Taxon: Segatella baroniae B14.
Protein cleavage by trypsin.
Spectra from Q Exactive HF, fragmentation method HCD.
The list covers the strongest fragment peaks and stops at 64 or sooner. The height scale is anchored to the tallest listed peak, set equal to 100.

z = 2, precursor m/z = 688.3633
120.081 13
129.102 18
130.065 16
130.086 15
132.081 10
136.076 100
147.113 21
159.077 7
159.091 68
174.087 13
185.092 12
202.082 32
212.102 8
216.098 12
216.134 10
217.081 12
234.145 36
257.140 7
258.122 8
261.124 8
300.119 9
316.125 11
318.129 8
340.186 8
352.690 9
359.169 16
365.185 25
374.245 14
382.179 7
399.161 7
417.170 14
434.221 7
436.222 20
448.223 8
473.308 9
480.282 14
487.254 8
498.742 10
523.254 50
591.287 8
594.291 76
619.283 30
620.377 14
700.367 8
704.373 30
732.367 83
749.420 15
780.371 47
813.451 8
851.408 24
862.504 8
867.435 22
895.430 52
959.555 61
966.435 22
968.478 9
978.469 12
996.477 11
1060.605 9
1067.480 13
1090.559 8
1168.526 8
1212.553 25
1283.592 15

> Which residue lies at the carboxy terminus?
K (lysine).

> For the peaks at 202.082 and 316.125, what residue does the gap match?
A gap of 114.043 fits asparagine (N), residue mass 114.043.

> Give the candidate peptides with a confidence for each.
#1 NSNTPLEFVNIK: 99%

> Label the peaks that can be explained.
959.555,y8
202.082,b2
147.113,y1
129.102,y1-18
749.420,y6
130.086,y1-17
620.377,y5
417.170,b4
480.282,y8^2+
174.087,a2
120.081,F immonium
316.125,b3
473.308,y4
1060.605,y9
700.367,int. PLEFVN
487.254,int. PLEF
862.504,y7
340.186,int. PLE
399.161,b4-18
Looks chimeric with: SDRPYLYTTDAWASAMSK (3+), giving y2 234.145, b3 359.169, y3 365.185, y4 436.222, y5 523.254, y6 594.291, b5 619.283, b6 732.367, y7 780.371, y8 851.408, b7 895.430, y9 966.435, b8 996.477, y10 1067.480, y11 1168.526, b10 1212.553, b11 1283.592